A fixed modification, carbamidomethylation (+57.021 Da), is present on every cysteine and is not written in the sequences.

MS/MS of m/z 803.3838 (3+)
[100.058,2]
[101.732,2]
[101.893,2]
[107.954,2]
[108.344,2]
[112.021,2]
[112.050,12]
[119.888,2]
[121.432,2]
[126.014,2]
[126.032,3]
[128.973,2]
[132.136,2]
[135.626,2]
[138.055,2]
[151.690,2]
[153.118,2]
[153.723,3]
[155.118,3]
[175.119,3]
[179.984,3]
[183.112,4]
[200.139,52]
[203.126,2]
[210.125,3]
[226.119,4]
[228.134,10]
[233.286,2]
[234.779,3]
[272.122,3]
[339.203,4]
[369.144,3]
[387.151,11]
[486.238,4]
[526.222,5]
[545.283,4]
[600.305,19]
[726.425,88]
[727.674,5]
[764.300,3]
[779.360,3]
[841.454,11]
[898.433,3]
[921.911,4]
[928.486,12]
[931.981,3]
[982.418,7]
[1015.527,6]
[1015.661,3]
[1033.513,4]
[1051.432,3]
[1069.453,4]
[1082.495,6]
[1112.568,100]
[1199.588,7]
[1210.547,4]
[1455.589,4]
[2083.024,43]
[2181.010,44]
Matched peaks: 175.119 = y1 +R, 726.425 = y7, 841.454 = y8 +D, 928.486 = y9 +S, 1015.527 = y10 +S, 1112.568 = y11 +P, 600.305 = y12(2+) +S, 921.911 = y18(2+), 2181.010 = y21 +PQL, 727.674 = y21(3+), 228.134 = b2 +NL, 2083.024 = y21-H3PO4, 1082.495 = y21-NH3(2+), 210.125 = b2-H2O, 200.139 = a2, 226.119 = int. PQ, 272.122 = int. SPS, 339.203 = int. LPQ, 387.151 = int. PSSD
ID: NLPQLHS(+79.97)PGGQSPSSDPLGANVR [90%]
Formula: C98H159N32O37P
Explained intensity: 77%
Bond coverage: 9 of 22
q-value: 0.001
Residues whose order the peaks leave open: N1-L2, P3-L5, H6-Q11, P17-V22

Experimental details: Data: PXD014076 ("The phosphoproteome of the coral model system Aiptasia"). The sample originates from Exaiptasia diaphana. Sample conditions: material: whole anemones; extract: TiO2 phosphopeptide enrichment after high pH fractionation. Protease used: trypsin. Fragment peaks have been charge-reduced to 1+ wherever their charge could be determined.